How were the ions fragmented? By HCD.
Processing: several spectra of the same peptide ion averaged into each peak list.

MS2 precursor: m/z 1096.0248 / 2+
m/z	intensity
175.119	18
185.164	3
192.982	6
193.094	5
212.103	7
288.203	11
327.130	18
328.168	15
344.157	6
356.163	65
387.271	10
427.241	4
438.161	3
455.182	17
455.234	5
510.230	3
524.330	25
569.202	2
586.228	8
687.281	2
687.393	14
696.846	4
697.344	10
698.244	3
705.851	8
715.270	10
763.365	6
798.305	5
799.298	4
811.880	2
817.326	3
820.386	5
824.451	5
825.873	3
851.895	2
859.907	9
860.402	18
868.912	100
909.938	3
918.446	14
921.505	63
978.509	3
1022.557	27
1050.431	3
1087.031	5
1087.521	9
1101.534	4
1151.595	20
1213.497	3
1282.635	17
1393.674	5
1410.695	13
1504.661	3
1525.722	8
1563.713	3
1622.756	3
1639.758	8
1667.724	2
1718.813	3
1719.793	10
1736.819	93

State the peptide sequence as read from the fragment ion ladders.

Precursor m/z 1096.0248, charge 2+, neutral mass 2190.035 Da.

y ions: C-terminus first, starting mass water plus a proton (19.018):
y1 175.119: +156.101 = R
y2 288.203: +113.084 = L/I
y3 387.271: +99.068 = V
y4 524.330: +137.059 = H
y5 687.393: +163.063 = Y
y6 824.451: +137.058 = H
y7 921.505: +97.054 = P
y8 1022.557: +101.052 = T
y9 1151.595: +129.038 = E
y10 1282.635: +131.040 = M
y11 1410.695: +128.060 = Q
y12 1525.722: +115.027 = D
y13 1639.758: +114.036 = N
y14 1736.819: +97.061 = P
Whole peptide (MH+) minus the last y ion: 454.22 = a stretch of undetermined residues

b ions, from the N-terminus, starting at a proton (1.007):
b ion 356.163: +355.156 = a stretch of undetermined residues
b ion 455.234: +99.071 = V
b ion 1504.661: +1049.427 = a stretch of undetermined residues
b ion 1667.724: +163.063 = Y

Reading, N- to C-terminus: <gap 355.156>VPNDQMETPHYHVLR (unresolved stretches are given as masses). L stands for leucine or isoleucine, which have the same mass.

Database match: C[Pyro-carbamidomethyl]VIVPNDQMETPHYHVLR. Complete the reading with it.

C[Pyro-carbamidomethyl]VI accounts for the 355.156 gap (calc. 355.157).
Calculated mass 2190.035 Da; observed 2190.035 Da.

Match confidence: 99%
Peak assignments: 868.912 y14++, 1736.819 y14, 356.163 b3, 921.505 y7, 1022.557 y8, 524.330 y4, 1151.595 y9, 327.130 internal PND, 175.119 y1, 860.402 y14-NH3++, 455.182 internal PNDQ, 1282.635 y10, 328.168 a3, 918.446 y15++, 687.393 y5, 1410.695 y11, 288.203 y2, 697.344 y11-NH3++, 1719.793 y14-NH3, 715.270 internal PNDQME, 387.271 y3, 1087.521 parent-NH3++, 859.907 y14-H2O++, 1525.722 y12, 1639.758 y13, 586.228 internal PNDQM, 705.851 y11++, 212.103 internal PN, 763.365 y12++, 455.234 b4, 820.386 y13++, 824.451 y6, 1393.674 y11-NH3, 427.241 a4, 696.846 y11-H2O++, 1718.813 y14-H2O, 909.938 y15-NH3++, 1504.661 b13, 1667.724 b14, 811.880 y13-NH3++